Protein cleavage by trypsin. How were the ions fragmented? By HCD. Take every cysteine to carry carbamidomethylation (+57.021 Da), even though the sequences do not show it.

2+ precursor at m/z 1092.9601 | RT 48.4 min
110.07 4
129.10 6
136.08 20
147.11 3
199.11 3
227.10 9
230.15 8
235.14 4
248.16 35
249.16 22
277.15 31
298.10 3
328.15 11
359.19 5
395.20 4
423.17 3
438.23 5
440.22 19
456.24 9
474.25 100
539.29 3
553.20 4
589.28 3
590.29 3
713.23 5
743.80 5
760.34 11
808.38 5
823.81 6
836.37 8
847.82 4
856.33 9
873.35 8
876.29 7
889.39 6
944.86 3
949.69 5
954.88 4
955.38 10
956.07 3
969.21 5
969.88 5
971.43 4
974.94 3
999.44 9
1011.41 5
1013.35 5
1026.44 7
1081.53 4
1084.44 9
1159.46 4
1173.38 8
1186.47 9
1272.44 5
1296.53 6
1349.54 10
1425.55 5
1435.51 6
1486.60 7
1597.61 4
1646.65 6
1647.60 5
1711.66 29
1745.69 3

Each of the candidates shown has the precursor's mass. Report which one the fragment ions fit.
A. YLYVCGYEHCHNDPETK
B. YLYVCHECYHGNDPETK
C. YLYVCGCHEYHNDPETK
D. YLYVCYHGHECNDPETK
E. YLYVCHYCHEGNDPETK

Chosen: E (YLYVCHYCHEGNDPETK).

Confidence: 99%
Identified fragments: 110.07: immonium H, 129.10: y1-H2O, 136.08: immonium Y, 147.11: y1, 199.11: internal-PE-CO, 227.10: internal-PE, 230.15: y2-H2O, 248.16: y2, 249.16: a2, 277.15: b2, 298.10: internal-CH, 328.15: internal-PET, 359.19: y3-H2O, 423.17: internal-YVC, 440.22: b3, 456.24: y4-H2O, 474.25: y4, 539.29: b4, 589.28: y5, 743.80: y12++, 760.34: y7, 808.38: a6, 823.81: y13++, 836.37: b6, 847.82: b13-NH3++, 856.33: b13++, 873.35: y14++, 889.39: y8, 954.88: y15++, 999.44: b7, 1011.41: b16-NH3++, 1026.44: y9, 1084.44: parent-NH3++, 1159.46: b8, 1186.47: y10, 1296.53: b9, 1349.54: y11, 1425.55: b10, 1486.60: y12, 1646.65: y13, 1711.66: b13, 1745.69: y14